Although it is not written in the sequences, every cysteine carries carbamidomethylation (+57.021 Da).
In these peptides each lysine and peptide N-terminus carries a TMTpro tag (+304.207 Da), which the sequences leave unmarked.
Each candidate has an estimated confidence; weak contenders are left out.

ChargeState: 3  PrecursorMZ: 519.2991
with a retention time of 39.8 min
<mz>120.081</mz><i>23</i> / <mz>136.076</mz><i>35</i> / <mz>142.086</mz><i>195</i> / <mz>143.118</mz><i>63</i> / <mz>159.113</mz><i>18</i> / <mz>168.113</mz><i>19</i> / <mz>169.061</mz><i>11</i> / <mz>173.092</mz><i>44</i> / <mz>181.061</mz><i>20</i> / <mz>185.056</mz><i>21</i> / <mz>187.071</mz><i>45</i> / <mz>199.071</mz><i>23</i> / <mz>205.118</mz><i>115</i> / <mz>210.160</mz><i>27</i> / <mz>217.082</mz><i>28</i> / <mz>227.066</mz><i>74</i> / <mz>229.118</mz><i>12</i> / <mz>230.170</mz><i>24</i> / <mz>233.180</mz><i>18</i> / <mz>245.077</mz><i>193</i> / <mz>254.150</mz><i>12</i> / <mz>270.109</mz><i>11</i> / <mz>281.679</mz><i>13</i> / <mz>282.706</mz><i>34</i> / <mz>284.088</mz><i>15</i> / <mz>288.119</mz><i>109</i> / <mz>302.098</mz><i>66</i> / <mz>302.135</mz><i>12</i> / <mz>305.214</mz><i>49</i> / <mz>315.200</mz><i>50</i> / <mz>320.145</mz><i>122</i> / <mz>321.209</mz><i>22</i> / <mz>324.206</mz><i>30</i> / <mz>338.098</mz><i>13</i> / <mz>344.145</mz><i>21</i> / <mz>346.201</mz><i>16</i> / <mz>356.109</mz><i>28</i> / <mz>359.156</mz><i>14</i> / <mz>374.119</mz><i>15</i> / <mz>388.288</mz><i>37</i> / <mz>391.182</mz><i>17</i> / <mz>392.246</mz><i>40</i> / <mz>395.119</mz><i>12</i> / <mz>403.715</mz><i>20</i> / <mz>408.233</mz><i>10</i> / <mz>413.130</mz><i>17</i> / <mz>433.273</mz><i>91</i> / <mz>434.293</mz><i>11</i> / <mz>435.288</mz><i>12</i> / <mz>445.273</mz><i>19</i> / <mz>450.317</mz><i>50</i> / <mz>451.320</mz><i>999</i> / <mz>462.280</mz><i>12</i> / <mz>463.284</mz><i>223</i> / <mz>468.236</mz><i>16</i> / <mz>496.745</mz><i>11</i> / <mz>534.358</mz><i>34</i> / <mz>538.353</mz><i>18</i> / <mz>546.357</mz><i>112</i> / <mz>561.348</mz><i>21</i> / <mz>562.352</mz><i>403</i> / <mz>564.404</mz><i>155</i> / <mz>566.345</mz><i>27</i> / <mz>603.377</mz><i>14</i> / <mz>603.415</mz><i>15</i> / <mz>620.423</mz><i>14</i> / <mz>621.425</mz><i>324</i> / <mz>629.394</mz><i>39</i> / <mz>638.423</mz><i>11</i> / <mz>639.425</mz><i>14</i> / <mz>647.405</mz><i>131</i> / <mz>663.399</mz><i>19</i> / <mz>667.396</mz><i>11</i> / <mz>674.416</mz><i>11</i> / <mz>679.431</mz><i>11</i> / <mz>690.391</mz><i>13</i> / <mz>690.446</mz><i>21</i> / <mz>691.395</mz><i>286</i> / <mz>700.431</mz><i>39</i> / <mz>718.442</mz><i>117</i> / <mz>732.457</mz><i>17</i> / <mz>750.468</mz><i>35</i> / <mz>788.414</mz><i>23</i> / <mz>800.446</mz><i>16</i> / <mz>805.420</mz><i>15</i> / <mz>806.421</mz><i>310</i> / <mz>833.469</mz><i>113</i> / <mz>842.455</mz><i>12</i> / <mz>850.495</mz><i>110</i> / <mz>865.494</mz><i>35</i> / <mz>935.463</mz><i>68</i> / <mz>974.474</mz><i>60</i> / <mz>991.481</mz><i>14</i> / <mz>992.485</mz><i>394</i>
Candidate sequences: {"SAVEDEGLK": "near certain"}
PTMs: only the fixed ones
Intensity explained: 64%
Cleavages seen: 8 of 8
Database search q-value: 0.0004
What each peak is: y1 at 451.320 | b3 at 562.352 | b7 at 992.485 | y3 at 621.425 | b5 at 806.421 | b4 at 691.395 | b2 at 463.284 | int(ED) at 245.077 | y2 at 564.404 | int(ED-H2O) at 227.066 | b6 at 935.463 | int(DEG) at 302.098 | b7-H2O at 974.474 | intact tag at 305.214 | int(EG) at 187.071 | b1 at 392.246 | y4 at 750.468 | y5 at 865.494 | a3 at 534.358 | y2(2+) at 282.706 | int(EDE-H2O) at 356.109 | int(ED-CO) at 217.082 | b5-H2O at 788.414 | int(VED) at 344.145 | b2-H2O at 445.273 | a4 at 663.399 | y4-H2O at 732.457 | y3-H2O at 603.415 | int(DEG-H2O) at 284.088 | int(EDE) at 374.119 | a2 at 435.288 | int(VE) at 229.118 | int(EG-H2O) at 169.061 | y1-NH3 at 434.293

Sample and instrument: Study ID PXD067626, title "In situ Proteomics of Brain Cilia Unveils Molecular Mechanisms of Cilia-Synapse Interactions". The sample under study is from Mus musculus. The sample: extract: streptavidin-enriched biotinylated proteins; fraction: fraction 2. Digestion of the proteins employed trypsin. MS2 fragmentation method: HCD.